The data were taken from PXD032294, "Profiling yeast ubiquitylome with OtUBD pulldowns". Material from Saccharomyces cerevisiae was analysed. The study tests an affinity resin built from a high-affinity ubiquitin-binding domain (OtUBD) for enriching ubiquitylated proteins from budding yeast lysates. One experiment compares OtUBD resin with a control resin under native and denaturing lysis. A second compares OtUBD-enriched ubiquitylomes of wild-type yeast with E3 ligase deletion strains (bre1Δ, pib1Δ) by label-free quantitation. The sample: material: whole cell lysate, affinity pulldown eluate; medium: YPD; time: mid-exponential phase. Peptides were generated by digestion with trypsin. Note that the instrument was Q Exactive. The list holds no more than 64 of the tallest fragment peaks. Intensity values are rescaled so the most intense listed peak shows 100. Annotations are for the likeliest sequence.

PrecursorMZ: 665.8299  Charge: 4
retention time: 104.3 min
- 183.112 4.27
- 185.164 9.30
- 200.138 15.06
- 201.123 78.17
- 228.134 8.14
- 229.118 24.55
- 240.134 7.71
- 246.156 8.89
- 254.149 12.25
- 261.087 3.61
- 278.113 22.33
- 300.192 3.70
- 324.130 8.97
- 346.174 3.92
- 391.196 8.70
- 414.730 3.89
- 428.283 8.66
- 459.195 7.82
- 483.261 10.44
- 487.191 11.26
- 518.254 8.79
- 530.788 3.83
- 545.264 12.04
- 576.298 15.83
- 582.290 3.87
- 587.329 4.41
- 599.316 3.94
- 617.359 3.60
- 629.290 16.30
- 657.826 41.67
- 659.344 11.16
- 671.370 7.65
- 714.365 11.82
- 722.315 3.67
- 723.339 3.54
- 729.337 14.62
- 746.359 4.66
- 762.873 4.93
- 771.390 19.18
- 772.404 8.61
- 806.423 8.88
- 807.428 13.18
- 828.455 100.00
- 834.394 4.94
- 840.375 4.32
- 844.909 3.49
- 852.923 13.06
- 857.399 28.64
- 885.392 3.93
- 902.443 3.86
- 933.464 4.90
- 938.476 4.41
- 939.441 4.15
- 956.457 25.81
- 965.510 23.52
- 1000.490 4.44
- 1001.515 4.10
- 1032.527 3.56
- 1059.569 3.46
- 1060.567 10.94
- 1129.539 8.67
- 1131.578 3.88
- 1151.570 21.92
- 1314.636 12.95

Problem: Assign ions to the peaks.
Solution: y5 (617.36), y7 +PN (828.46), y7++ (414.73), y8 +H (965.51), y8++ (483.26), y10 +GE (1151.57), y10++ (576.30), y11 +Y (1314.64), y11++ (657.83), y12++ +I (714.37), y13++ +N (771.39), y14++ +Y (852.92), y15++ +V (902.44), b2 +DI (229.12), b6 (729.34), b7 +Q (857.40), b8 +V (956.46), y13-NH3++ (762.87), b5-H2O (582.29), b7-NH3 (840.38), b8-NH3 (939.44), b12-H2O++ (746.36), a2 (201.12), int(QV-CO) (200.14), int(QV) (228.13), int(YN) (278.11), int(GEH) (324.13), int(QVY) (391.20), int(YGEH) (487.19)

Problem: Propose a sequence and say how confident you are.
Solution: DIEKNEQVYNIYGEHPNSELLR
Certainty: 0.99